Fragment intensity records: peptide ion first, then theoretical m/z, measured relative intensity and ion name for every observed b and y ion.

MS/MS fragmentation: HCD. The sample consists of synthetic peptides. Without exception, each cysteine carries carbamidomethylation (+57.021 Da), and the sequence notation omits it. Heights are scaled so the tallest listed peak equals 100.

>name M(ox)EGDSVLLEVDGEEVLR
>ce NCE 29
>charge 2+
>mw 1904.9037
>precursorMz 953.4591
	175.12 = 8 [y1]
	277.09 = 30 [b2]
	288.20 = 9 [y2]
	334.11 = 9 [b3]
	387.27 = 5 [y3]
	449.13 = 33 [b4]
	516.31 = 10 [y4]
	536.17 = 13 [b5]
	635.23 = 10 [b6]
	645.36 = 3 [y5]
	702.38 = 45 [y6]
	748.32 = 11 [b7]
	817.41 = 40 [y7]
	861.40 = 5 [b8]
	916.47 = 46 [y8]
	1045.52 = 78 [y9]
	1158.60 = 79 [y10]
	1271.68 = 100 [y11]
	1370.75 = 20 [y12]
	1457.78 = 17 [y13]
	1629.83 = 6 [y15]
$$$$

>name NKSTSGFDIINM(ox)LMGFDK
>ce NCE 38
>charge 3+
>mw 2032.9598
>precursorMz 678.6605
	147.11 = 36 [y1]
	243.15 = 26 [b2]
	262.14 = 48 [y2]
	330.18 = 14 [b3]
	409.21 = 20 [y3]
	419.19 = 10 [b8++]
	431.22 = 4 [b4]
	466.23 = 76 [y4]
	518.26 = 8 [b5]
	575.28 = 12 [b6]
	597.27 = 55 [y5]
	710.35 = 39 [y6]
	722.35 = 8 [b7]
	837.37 = 100 [b8]
	857.39 = 11 [y7]
	950.46 = 29 [b9]
	971.43 = 30 [y8]
	1063.54 = 3 [b10]
	1084.52 = 4 [y9]
$$$$

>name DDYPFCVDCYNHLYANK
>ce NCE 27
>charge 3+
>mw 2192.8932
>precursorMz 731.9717
	147.11 = 5 [y1]
	231.06 = 24 [b2]
	261.16 = 9 [y2]
	332.19 = 12 [y3]
	373.20 = 1 [y6++]
	394.12 = 10 [b3]
	491.18 = 4 [b4]
	495.26 = 14 [y4]
	591.77 = 6 [y9++]
	608.34 = 7 [y5]
	649.29 = 10 [y10++]
	698.82 = 11 [y11++]
	745.40 = 5 [y6]
	778.83 = 33 [y12++]
	852.37 = 30 [y13++]
	859.44 = 4 [y7]
	900.90 = 100 [y14++]
	982.43 = 6 [y15++]
	1022.51 = 3 [y8]
	1182.54 = 5 [y9]
	1297.56 = 8 [y10]
	1396.63 = 4 [y11]
	1556.66 = 3 [y12]
$$$$

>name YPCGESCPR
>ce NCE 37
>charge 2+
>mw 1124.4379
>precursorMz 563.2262
	175.12 = 6 [y1]
	261.12 = 8 [b2]
	272.17 = 11 [y2]
	421.15 = 5 [b3]
	432.20 = 5 [y3]
	433.17 = 8 [y7++]
	481.69 = 42 [y8++]
	519.23 = 25 [y4]
	648.28 = 11 [y5]
	705.30 = 67 [y6]
	865.33 = 100 [y7]
	962.38 = 14 [y8]
$$$$

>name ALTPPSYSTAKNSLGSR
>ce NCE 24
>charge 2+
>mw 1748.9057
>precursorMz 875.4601
	185.13 = 3 [b2]
	286.18 = 3 [b3]
	633.33 = 1 [y6]
	684.35 = 2 [y13++]
	732.88 = 100 [y14++]
	761.43 = 1 [y7]
	783.40 = 16 [y15++]
	832.46 = 1 [y8]
	1020.54 = 3 [y10]
	1183.61 = 1 [y11]
	1367.69 = 4 [y13]
	1464.74 = 6 [y14]
$$$$

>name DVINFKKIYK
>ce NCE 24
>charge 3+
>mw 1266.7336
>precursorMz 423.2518
	147.11 = 8 [y1]
	215.10 = 11 [b2]
	310.18 = 3 [y2]
	413.76 = 2 [y6++]
	423.25 = 49 [b7++]
	470.78 = 14 [y7++]
	527.33 = 100 [y8++]
	576.86 = 4 [y9++]
	679.45 = 1 [y5]
	826.52 = 3 [y6]
	940.56 = 1 [y7]
$$$$

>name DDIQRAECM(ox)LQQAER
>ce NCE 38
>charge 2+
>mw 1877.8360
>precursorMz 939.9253
	175.12 = 100 [y1]
	231.06 = 21 [b2]
	304.16 = 12 [y2]
	344.15 = 19 [b3]
	375.20 = 16 [y3]
	472.20 = 9 [b4]
	503.26 = 21 [y4]
	628.30 = 23 [b5]
	631.32 = 23 [y5]
	699.34 = 12 [b6]
	744.40 = 26 [y6]
	824.90 = 16 [y13++]
	828.38 = 42 [b7]
	882.41 = 9 [y14++]
$$$$

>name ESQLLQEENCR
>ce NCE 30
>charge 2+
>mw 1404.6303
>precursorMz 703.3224
	175.12 = 4 [y1]
	335.15 = 6 [y2]
	345.14 = 27 [b3]
	449.19 = 13 [y3]
	458.22 = 19 [b4]
	474.71 = 2 [y7++]
	571.31 = 6 [b5]
	578.24 = 22 [y4]
	707.28 = 50 [y5]
	835.34 = 100 [y6]
	948.42 = 87 [y7]
	1061.50 = 37 [y8]
	1189.56 = 3 [y9]
$$$$

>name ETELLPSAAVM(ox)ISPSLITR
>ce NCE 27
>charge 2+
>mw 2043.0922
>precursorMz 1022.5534
	175.12 = 2 [y1]
	231.10 = 2 [b2]
	276.17 = 5 [y2]
	360.14 = 14 [b3]
	473.22 = 25 [b4]
	586.31 = 15 [b5]
	686.42 = 12 [y6]
	729.90 = 46 [y14++]
	773.45 = 17 [y7]
	786.44 = 9 [y15++]
	841.43 = 1 [b8]
	886.54 = 6 [y8]
	1033.57 = 11 [y9]
	1132.64 = 7 [y10]
	1158.57 = 2 [b11]
	1203.68 = 12 [y11]
	1274.71 = 2 [y12]
	1361.75 = 2 [y13]
	1458.80 = 100 [y14]
	1571.88 = 5 [y15]
$$$$

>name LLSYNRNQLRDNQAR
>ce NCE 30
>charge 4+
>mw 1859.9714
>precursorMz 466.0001
	175.12 = 2 [y1]
	227.18 = 3 [b2]
	462.24 = 1 [y11+++]
	488.26 = 1 [y4]
	516.60 = 5 [y12+++]
	545.61 = 100 [y13+++]
	583.30 = 39 [y14+++]
$$$$

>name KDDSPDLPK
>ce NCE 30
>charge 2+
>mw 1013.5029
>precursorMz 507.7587
	147.11 = 37 [y1]
	244.13 = 6 [b2]
	244.17 = 100 [y2]
	357.25 = 33 [y3]
	359.16 = 11 [b3]
	446.19 = 4 [b4]
	569.33 = 12 [y5]
	656.36 = 19 [y6]
	658.27 = 33 [b6]
	771.35 = 64 [b7]
	868.40 = 6 [b8]
	886.42 = 67 [y8]
$$$$

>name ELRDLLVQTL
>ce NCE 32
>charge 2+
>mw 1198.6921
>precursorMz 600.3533
	132.10 = 18 [y1]
	233.15 = 46 [y2]
	314.18 = 1 [b5++]
	361.21 = 6 [y3]
	370.72 = 3 [b6++]
	399.24 = 3 [b3]
	420.25 = 3 [b7++]
	484.28 = 2 [b8++]
	514.26 = 4 [b4]
	534.81 = 5 [b9++]
	627.35 = 16 [b5]
	740.43 = 86 [b6]
	839.50 = 100 [b7]
	967.56 = 68 [b8]
	1068.60 = 5 [b9]
$$$$